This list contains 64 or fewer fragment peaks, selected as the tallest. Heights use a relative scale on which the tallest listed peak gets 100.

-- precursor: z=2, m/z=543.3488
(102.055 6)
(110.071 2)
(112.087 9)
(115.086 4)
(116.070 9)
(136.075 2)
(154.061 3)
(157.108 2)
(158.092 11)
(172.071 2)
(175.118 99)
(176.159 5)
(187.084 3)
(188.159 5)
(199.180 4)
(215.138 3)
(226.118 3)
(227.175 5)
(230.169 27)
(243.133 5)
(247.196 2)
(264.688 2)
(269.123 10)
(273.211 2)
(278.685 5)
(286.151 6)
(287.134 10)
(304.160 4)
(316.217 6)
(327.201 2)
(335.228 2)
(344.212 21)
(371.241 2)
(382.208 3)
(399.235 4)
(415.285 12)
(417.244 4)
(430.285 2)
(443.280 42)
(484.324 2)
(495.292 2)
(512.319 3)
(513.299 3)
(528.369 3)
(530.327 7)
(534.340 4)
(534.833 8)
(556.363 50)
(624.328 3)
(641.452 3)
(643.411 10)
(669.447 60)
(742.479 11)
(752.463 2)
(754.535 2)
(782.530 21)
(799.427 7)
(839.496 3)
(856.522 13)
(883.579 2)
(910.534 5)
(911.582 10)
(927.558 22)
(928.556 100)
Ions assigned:
175.118,y1 +R
304.160,y2 +E
417.244,y3 +L
530.327,y4 +L
643.411,y5 +I
742.479,y6 +V
344.212,b1 +[+229.1629]-N
443.280,b2 +V
556.363,b3 +I
669.447,b4 +L
782.530,b5 +L
157.108,y1-18
158.092,y1-17
286.151,y2-18
287.134,y2-17
399.235,y3-18
512.319,y4-18
513.299,y4-17
316.217,a1
415.285,a2
528.369,a3
641.452,a4
754.535,a5
534.340,precursor-18^2
534.833,precursor-17^2
199.180,internal IL-28
215.138,internal LE-28
227.175,internal IL
243.133,internal LE
102.055,immonium E
112.087,immonium R-17
230.169,cleaved tag
Candidate sequences:
1) [+229.1629]-NVILLER [confident]
PTMs: a TMT 6/10/11-plex tag on the N-terminus; Formula: C46[13C]4H89N12[15N]O13; Theoretical neutral mass: 1084.6807 Da; Precursor error: +2.1 ppm; Bond coverage: 6 of 6; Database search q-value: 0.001; Measured neutral mass: 1084.683 Da; Order not shown by the fragments: none

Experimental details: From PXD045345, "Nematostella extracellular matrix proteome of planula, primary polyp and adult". The sample was obtained from Nematostella vectensis. Conditions of this sample: material: decellularized mesoglea (extracellular matrix). Digestion protease: trypsin. Spectra from Q Exactive.